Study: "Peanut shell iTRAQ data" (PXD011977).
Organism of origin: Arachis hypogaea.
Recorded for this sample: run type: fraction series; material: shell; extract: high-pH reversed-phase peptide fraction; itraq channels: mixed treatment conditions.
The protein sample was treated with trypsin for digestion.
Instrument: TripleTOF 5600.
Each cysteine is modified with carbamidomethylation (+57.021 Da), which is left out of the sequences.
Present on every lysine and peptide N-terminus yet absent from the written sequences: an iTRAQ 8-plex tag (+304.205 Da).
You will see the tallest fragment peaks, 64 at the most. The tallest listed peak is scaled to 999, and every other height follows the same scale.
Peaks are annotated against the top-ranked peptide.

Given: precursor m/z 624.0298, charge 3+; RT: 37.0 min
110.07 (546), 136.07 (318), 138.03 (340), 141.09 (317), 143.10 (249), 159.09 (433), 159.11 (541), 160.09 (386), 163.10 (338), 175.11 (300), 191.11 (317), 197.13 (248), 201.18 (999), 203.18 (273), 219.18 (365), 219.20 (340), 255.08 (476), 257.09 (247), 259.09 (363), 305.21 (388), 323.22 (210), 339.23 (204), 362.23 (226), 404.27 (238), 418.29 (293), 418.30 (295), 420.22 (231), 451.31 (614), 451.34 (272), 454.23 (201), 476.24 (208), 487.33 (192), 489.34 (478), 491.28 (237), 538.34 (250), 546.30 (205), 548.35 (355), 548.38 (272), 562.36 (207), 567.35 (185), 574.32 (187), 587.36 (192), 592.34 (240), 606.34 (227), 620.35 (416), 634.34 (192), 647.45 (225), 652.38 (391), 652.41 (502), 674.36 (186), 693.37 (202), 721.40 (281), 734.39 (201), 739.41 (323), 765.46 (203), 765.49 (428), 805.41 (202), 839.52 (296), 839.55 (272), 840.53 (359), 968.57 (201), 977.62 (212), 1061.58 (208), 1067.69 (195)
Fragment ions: 839.52 y8, 968.57 y9, 418.30 b1, 489.34 b2, 652.41 b3, 765.49 b4
Best candidate: LAYLHEPGVLANLR (90%)
Error: -5.5 ppm
Bonds covered: 6 of 13